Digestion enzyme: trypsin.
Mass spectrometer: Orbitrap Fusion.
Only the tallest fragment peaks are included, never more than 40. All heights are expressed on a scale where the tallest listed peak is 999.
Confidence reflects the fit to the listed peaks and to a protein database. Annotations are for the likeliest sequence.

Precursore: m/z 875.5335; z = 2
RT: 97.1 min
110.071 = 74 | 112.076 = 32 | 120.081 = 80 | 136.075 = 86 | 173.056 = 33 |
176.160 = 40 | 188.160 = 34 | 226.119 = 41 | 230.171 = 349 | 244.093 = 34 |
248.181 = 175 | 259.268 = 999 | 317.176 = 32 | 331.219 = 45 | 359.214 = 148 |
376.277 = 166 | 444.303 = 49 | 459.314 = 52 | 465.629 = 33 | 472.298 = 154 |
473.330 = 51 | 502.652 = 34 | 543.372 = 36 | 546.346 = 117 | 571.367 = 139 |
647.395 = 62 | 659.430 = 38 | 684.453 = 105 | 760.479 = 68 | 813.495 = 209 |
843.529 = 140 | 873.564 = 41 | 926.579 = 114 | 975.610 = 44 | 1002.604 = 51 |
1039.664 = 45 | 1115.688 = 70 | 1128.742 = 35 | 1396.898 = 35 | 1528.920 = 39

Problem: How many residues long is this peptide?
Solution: The peptide is 11 residues long.

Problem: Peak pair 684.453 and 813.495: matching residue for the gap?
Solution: The spacing comes out at 129.042. That corresponds to glutamate (E), residue mass 129.043.

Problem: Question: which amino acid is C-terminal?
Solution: Lysine (K).

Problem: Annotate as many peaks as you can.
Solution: 376.28 -> y1 +K[TMT6plex], 359.21 -> b1 +[TMT6plex]-E, 472.30 -> b2 +I, 571.37 -> b3 +V, 684.45 -> b4 +L, 813.50 -> b5 +E, 926.58 -> b6 +I, 1039.66 -> b7 +L, 459.31 -> y2-CH4SO, 546.35 -> y3-CH4SO, 647.40 -> y4-CH4SO, 760.48 -> y5-CH4SO, 873.56 -> y6-CH4SO, 1002.60 -> y7-CH4SO, 1115.69 -> y8-CH4SO, 331.22 -> a1, 444.30 -> a2, 543.37 -> a3, 843.53 -> p-CH4SO^2+, 230.17 -> intact tag

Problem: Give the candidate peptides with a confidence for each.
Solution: [TMT6plex]-EIVLEILTSM[Oxidation]K[TMT6plex]
Match probability: 0.90
Runners-up: -

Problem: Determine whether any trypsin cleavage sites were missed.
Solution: No, none.